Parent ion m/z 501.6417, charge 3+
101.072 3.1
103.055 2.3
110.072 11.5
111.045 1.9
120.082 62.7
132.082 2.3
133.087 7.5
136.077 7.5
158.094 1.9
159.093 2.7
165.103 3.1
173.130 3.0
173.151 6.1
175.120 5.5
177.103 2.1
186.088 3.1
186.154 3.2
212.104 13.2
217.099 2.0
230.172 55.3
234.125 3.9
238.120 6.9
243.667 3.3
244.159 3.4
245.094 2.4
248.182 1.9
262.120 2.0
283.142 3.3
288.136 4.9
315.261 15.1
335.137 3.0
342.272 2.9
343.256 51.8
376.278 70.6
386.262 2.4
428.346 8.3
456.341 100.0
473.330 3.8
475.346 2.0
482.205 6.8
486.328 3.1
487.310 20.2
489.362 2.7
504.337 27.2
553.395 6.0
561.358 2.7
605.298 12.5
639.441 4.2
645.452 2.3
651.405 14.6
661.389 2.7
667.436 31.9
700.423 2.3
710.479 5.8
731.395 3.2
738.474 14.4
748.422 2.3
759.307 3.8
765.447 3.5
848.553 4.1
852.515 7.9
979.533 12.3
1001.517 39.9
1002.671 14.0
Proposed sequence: [TMT6plex]-IIPNANFQK[TMT6plex], 0.50; else [TMT6plex]-ILPNANFQK[TMT6plex], 0.50
The sequence fits with Ile and with Leu.
Precursor neutral mass: 1501.903 Da
Explained peaks (best match):
  376.278 y1
  504.337 y2
  651.405 y3
  765.447 y4
  343.256 b1
  456.341 b2
  553.395 b3
  667.436 b4
  738.474 b5
  852.515 b6
  486.328 y2-18
  487.310 y2-17
  244.159 y2-17(2+)
  748.422 y4-17
  315.261 a1
  428.346 a2
  639.441 a4
  710.479 a5
  158.094 internal-NA-28
  186.088 internal-NA
  212.104 internal-PN
  234.125 internal-NF-28
  262.120 internal-NF
  283.142 internal-PNA
  101.072 Q immonium
  120.082 F immonium
  230.172 intact tag

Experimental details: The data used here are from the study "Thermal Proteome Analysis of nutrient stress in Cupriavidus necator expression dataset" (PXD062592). Source species: Cupriavidus necator H16. The sample: strain: H16; material: cells. For digestion, trypsin was used. Analysis was carried out on Q Exactive. Note that fragments of known charge are reported as if singly charged.